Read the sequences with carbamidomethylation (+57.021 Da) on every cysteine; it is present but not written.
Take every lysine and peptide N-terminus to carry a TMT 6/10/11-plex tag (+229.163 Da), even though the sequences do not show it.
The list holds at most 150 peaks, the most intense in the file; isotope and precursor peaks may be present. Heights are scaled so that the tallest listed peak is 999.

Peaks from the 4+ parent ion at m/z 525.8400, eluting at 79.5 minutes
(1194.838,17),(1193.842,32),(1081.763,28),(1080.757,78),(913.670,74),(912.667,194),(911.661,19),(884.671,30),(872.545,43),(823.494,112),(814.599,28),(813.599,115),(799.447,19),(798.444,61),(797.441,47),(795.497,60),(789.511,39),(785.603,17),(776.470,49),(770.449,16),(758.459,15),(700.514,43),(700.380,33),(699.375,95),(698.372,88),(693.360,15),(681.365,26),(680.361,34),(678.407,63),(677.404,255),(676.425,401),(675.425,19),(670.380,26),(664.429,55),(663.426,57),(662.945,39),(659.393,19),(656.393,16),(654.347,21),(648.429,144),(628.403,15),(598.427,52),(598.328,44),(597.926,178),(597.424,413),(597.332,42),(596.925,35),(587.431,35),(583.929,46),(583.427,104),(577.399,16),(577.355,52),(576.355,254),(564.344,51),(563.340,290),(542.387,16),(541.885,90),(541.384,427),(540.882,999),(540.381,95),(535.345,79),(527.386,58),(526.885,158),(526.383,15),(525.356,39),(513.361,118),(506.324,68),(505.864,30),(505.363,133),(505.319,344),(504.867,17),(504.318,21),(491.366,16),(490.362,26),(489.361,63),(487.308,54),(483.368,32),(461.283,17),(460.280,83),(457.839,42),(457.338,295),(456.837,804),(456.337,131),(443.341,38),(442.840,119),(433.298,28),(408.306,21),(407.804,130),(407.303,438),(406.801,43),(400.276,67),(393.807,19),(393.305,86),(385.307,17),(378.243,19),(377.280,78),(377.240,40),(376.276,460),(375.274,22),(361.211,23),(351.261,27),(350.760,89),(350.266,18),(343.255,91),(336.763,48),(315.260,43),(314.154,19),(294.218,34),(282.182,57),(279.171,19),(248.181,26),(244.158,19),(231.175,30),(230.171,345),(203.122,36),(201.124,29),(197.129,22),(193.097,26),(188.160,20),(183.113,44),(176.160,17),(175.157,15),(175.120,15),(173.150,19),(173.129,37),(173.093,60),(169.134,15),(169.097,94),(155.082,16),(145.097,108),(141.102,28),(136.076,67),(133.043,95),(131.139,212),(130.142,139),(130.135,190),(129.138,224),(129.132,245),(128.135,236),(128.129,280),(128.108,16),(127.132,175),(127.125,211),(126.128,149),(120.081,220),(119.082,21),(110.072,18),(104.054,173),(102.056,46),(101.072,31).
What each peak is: b6²⁺ = 540.882, b4²⁺ = 456.837, y1 = 376.276, b3²⁺ = 407.303, b6²⁺ iso1 = 541.384, b7²⁺ = 597.424, whole tag = 230.171, y2 = 505.319, b4²⁺ iso1 = 457.338, reporter = 128.129, y4 = 677.404, y3 = 576.355, reporter = 129.132, reporter = 128.135, reporter = 129.138, reporter = 131.139, reporter = 127.125, b4 = 912.667, reporter = 130.135, b7²⁺ iso1 = 597.926, reporter = 127.132, immonium M = 104.054, reporter = 126.128, reporter = 130.142, b5²⁺ = 505.363, b3²⁺ iso1 = 407.804, b3 = 813.599, internal-TA-CO = 145.097, internal-PA = 169.097, b6²⁺ iso2 = 541.885, b2²⁺ = 350.760, b6 = 1080.757, y1 iso1 = 377.280, b4 iso1 = 913.670, y2 iso1 = 506.324, y4 iso1 = 678.407, internal-TA = 173.093, internal-PAL = 282.182, y2-H2O = 487.308, b7²⁺ iso2 = 598.427, y3 iso1 = 577.355, y5 = 776.470, immonium E = 102.056, internal-VT-H2O = 183.113, b2 = 700.514, b4²⁺ iso2 = 457.839, b11-H2O²⁺ = 789.511, b8²⁺ = 662.945, internal-VT-CO = 173.129, b1 = 587.431, b1²⁺ = 294.218, b7 = 1193.842, whole tag iso1 = 231.175, a4 = 884.671, b5²⁺ iso1 = 505.864, internal-VT = 201.124, b6 iso1 = 1081.763, internal-PA-CO = 141.102, b3 iso1 = 814.599, b2²⁺ iso1 = 351.261, internal-VP = 197.129, b3²⁺ iso2 = 408.306, y2-H2O²⁺ = 244.158, y4-H2O = 659.393, a3 = 785.603, b7 iso1 = 1194.838, internal-TA-H2O = 155.082, b6²⁺ iso3 = 542.387, internal-VP-CO = 169.134, y5-H2O = 758.459
Putative IDs:
1) KILVPALMVTAEK | 90%
Calculated mass: 2099.3361 Da
Intensity explained: 69%
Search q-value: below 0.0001
Neutral mass: 2099.331 Da

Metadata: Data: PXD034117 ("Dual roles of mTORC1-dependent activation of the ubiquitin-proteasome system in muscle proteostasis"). Derived from Mus musculus. Sample details: material: skeletal muscle. Enzyme: trypsin. MS/MS acquired on Q Exactive HF.